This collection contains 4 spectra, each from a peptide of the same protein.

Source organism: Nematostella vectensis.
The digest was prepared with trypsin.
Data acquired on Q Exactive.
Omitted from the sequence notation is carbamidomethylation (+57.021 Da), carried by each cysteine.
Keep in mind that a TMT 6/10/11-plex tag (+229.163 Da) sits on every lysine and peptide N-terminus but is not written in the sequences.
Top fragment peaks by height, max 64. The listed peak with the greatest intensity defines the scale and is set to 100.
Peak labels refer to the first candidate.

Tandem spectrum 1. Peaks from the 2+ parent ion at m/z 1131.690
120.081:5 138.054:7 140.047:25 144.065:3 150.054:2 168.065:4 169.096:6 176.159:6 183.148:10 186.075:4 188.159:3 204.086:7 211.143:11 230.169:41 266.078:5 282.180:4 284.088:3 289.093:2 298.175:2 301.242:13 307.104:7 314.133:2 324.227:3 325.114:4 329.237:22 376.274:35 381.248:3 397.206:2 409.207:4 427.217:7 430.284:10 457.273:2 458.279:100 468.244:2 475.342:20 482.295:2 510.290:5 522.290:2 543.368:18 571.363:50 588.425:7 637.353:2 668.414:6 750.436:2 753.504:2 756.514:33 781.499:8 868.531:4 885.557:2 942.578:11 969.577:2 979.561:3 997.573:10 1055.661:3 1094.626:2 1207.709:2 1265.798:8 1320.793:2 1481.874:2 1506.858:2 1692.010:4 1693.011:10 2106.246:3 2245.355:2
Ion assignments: y1+ +K = 376.274; y2+ +V = 475.342; y3+ +I = 588.425; y5+ +PA = 756.514; y6+ +E = 885.557; y7+ +G = 942.578; y8+ +I = 1055.661; y10+ +PL = 1265.798; y12+ +SE = 1481.874; y14+ +PI = 1692.010; b1+ +V = 329.237; b2+ +E = 458.279; b3+ +I = 571.363; b4+ +P = 668.414; b5+ +I = 781.499; b6+ +S = 868.531; b7+ +E = 997.573; b8+ +P = 1094.626; b9+ +L = 1207.709; b10+ +I = 1320.793; b12+ +GE = 1506.858; b7-H2O+ = 979.561; a1+ = 301.242; a2+ = 430.284; a3+ = 543.368; a5+ = 753.504; a7+ = 969.577; int. PA = 169.096; int. IP-CO = 183.148; int. IP = 211.143; int. PAI = 282.180; int. PIS = 298.175; int. SEP = 314.133; int. IPI = 324.227; int. PLIG = 381.248; int. IGEP = 397.206; int. PISE = 427.217; int. PLIGE = 510.290; int. PISEPL = 637.353; intact tag = 230.169
Possible sequences:
1. VEIPISEPLIGEPAIVK: 99%

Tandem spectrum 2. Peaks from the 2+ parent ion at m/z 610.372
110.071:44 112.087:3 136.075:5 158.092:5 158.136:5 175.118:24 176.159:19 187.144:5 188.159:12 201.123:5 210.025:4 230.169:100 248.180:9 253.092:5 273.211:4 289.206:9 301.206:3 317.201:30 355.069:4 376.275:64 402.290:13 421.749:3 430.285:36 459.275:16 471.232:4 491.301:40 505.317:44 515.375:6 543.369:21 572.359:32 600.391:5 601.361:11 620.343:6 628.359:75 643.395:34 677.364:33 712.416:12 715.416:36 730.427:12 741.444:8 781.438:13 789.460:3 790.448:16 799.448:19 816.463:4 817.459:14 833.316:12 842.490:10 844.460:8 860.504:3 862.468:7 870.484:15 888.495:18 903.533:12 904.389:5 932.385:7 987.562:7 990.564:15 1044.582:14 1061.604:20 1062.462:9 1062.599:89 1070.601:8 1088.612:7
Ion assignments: y1+ +K = 376.275; y2+ +E = 505.317; y3+ +D = 620.343; y4+ +G = 677.364; y5+ +I = 790.448; y6+ +L = 903.533; b1+ +S = 317.201; b2+ +L = 430.285; b3+ +I = 543.369; b4+ +G = 600.391; b5+ +D = 715.416; b6+ +E = 844.460; a1+ = 289.206; a2+ = 402.290; a3+ = 515.375; a6+ = 816.463; p-H2O++ = 601.361; intact tag = 230.169
Possible sequences:
1. SLIGDEK: 90%

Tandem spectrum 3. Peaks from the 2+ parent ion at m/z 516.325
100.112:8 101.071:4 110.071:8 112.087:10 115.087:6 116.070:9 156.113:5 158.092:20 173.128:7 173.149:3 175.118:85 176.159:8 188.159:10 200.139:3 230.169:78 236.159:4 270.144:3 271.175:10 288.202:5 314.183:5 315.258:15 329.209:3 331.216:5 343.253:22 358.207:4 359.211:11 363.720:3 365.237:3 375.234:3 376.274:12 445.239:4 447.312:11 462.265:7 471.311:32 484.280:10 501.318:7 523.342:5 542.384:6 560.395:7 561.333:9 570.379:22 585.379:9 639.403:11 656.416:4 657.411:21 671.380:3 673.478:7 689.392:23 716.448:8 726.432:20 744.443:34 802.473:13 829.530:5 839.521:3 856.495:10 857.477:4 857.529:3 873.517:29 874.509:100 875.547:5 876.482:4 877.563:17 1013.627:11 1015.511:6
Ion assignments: y1+ +R = 175.118; y2+ +L = 288.202; y3+ +S = 375.234; y4+ +S = 462.265; y5+ +V = 561.333; y6+ +Q = 689.392; b1+ +L = 343.253; b2+ +Q = 471.311; b3+ +V = 570.379; b4+ +S = 657.411; b5+ +S = 744.443; b6+ +L = 857.529; y1-NH3+ = 158.092; y2-NH3+ = 271.175; y3-NH3+ = 358.207; y4-NH3+ = 445.239; y6-H2O+ = 671.380; b4-H2O+ = 639.403; b5-H2O+ = 726.432; b6-H2O+ = 839.521; a1+ = 315.258; a3+ = 542.384; a5+ = 716.448; a6+ = 829.530; immonium Q = 101.071; immonium R-NH3 = 112.087; intact tag = 230.169
Possible sequences:
1. LQVSSLR: 99%

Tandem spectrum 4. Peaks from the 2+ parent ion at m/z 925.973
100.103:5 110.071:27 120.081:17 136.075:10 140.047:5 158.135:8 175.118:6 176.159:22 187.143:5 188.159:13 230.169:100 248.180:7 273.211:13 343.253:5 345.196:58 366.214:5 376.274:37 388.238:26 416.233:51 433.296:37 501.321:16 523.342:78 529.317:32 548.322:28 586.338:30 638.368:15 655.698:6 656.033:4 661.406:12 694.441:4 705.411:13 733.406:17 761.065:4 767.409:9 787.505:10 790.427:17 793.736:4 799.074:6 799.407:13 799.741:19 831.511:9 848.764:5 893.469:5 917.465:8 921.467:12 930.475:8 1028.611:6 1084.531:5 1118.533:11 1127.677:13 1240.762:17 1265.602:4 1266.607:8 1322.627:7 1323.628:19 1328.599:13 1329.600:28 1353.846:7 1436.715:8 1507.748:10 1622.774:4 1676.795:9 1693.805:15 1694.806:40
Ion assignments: y1+ +K = 376.274; y2+ +F = 523.342; y3+ +D = 638.368; y4+ +E = 767.409; y5+ +Y = 930.475; y7+ +GM = 1118.533; y8+ +F = 1265.602; y9+ +G = 1322.627; b1+ +D = 345.196; b2+ +A = 416.233; b3+ +L = 529.317; b4+ +G = 586.338; b5+ +F = 733.406; b6+ +G = 790.427; b7+ +M = 921.467; b8+ +Y = 1084.531; b10+ +ED = 1328.599; a2+ = 388.238; a3+ = 501.321; a5+ = 705.411; a7+ = 893.469; p-NH3++ = 917.465; immonium F = 120.081; immonium Y = 136.075; intact tag = 230.169
Possible sequences:
1. DALGFGMYEDFK: 99%

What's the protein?
Hemicentin-1-like von Willebrand factor A domain-containing protein (NEMVEDRAFT_v1g242345, A7S2A9).

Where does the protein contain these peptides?
DALGFGMYEDFK (132-143), SLIGDEK (170-176), VEIPISEPLIGEPAIVK (500-516), LQVSSLR (525-531).

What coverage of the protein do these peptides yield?
The protein has 695 residues and they cover 43 of them (6%).